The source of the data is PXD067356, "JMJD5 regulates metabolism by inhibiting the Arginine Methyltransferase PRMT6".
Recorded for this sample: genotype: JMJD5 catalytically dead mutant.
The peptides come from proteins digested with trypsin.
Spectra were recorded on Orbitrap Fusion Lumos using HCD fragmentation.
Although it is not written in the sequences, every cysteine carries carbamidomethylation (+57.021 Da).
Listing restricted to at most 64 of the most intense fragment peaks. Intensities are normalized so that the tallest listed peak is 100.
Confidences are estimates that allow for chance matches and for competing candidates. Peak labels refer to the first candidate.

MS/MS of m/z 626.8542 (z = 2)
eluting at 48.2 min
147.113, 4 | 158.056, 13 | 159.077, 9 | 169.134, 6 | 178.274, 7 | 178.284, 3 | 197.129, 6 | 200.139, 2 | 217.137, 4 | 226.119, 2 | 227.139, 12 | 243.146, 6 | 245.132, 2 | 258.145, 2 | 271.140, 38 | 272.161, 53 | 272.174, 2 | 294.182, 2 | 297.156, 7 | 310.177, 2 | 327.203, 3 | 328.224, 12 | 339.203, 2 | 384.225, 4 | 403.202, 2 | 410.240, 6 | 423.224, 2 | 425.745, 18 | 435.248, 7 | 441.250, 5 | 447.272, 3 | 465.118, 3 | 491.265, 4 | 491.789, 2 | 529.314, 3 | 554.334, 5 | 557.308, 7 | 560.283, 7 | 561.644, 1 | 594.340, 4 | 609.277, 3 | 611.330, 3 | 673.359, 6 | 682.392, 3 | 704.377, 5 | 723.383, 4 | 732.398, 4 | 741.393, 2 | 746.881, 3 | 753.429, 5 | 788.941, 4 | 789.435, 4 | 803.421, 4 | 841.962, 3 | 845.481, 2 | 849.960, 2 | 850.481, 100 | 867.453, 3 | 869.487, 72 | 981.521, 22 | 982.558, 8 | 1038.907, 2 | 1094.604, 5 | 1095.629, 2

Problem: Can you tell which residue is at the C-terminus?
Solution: Residue: lysine (K).

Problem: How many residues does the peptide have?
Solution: It has 10 residues.

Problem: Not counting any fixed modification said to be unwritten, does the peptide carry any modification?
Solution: Yes, this peptide carries carbamylation on the N-terminus.

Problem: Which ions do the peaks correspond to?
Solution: 147.113 y1, 423.224 y3, 560.283 y4, 869.487 y7, 435.248 y7 2+, 491.789 y8 2+, 158.056 b1, 271.140 b2, 384.225 b3, 258.145 y2-H2O, 243.146 a2, 447.272 internal PVLH, 594.340 internal PVLHF, 723.383 internal PVLHFE

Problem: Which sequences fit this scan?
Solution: [Carbamyl]-NLLPVLHFEK [85%]

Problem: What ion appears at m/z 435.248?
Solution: m/z 435.248 is labelled y7 2+, which refers to the last 7 residues (PVLHFEK), charge 2+.

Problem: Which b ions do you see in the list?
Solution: b1, b2 and b3.